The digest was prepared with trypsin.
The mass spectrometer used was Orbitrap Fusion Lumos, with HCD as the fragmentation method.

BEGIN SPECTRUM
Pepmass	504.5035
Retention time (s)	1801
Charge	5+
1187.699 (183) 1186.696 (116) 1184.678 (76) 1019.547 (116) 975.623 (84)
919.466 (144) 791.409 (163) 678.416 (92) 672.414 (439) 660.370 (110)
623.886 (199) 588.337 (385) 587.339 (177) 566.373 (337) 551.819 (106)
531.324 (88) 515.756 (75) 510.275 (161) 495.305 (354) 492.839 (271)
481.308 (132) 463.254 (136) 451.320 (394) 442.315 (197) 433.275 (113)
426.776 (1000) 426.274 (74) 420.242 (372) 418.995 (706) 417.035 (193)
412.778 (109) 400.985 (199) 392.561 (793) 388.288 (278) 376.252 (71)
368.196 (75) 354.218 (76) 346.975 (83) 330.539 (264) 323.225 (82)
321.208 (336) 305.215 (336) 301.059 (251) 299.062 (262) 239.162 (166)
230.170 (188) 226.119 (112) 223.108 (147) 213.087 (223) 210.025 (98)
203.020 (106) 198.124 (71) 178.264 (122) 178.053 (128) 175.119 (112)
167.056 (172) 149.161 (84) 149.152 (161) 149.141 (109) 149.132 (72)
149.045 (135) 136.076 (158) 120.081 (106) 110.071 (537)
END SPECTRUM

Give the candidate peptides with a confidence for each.
(+304.21)-DK(+304.21)HADPDFTK(+304.21)K(+304.21)
Probability: 99%

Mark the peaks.
451.32 [y1]; 442.32 [y2²⁺]; 492.84 [y3²⁺]; 566.37 [y4²⁺]; 623.89 [y5²⁺]; 672.41 [y6²⁺]; 420.24 [b1]; 426.78 [b2²⁺]; 495.31 [b3²⁺]; 330.54 [b3³⁺]; 354.22 [b4³⁺]; 588.34 [b5²⁺]; 392.56 [b5³⁺]; 463.25 [b7³⁺]; 213.09 [int(DP)]; 110.07 [imm H]; 120.08 [imm F]; 305.22 [whole tag]

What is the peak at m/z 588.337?
m/z 588.337 is due to b5²⁺, that is, the first 5 residues (DKHAD), charge 2+.

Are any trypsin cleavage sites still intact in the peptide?
Number missed: 2, directly after K2 and K10.